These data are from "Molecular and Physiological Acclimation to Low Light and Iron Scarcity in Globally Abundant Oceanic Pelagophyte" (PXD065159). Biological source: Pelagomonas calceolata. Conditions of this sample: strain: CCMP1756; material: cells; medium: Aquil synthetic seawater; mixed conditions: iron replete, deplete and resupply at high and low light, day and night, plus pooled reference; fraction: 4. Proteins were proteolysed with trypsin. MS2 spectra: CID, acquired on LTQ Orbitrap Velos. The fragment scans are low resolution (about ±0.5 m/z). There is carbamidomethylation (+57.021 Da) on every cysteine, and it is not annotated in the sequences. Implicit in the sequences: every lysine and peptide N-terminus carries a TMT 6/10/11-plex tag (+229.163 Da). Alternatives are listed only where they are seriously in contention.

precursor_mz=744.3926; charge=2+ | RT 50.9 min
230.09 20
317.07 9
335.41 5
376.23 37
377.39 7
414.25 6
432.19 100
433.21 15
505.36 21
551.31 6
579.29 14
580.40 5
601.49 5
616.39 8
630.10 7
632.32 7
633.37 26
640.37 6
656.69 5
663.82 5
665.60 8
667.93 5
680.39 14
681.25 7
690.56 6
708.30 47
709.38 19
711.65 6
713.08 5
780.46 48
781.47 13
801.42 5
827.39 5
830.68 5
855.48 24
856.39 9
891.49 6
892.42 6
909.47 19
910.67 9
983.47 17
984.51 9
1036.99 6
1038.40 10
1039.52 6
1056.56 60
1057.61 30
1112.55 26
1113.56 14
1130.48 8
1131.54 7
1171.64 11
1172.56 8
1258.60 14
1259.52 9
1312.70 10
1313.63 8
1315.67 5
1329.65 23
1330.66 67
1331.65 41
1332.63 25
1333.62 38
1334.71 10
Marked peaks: 376.23 y1+, 505.36 y2+, 633.37 y3+, 780.46 y4+, 909.47 y5+, 1056.56 y6+, 1171.64 y7+, 317.07 b1+, 432.19 b2+, 579.29 b3+, 708.30 b4+, 855.48 b5+, 983.47 b6+, 1112.55 b7+, 616.39 y3-NH3+, 891.49 y5-H2O+, 892.42 y5-NH3+, 414.25 b2-H2O+, 551.31 a3+, 827.39 a5+, 377.39 y1+ iso1, 433.21 b2+ iso1, 580.40 b3+ iso1, 709.38 b4+ iso1, 781.47 y4+ iso1, 856.39 b5+ iso1, 910.67 y5+ iso1, 984.51 b6+ iso1, 1057.61 y6+ iso1, 1113.56 b7+ iso1, 1172.56 y7+ iso1
Ranking:
1. SDFEFQEK: 0.99
Modifications: only the fixed ones | Chemical formula: C62[13C]8H104N12[15N]2O21 | Calculated mass: 1486.7710 Da | Mass error: -0.2 ppm | Intensity explained: 61% | Cleavages seen: 7 of 7 | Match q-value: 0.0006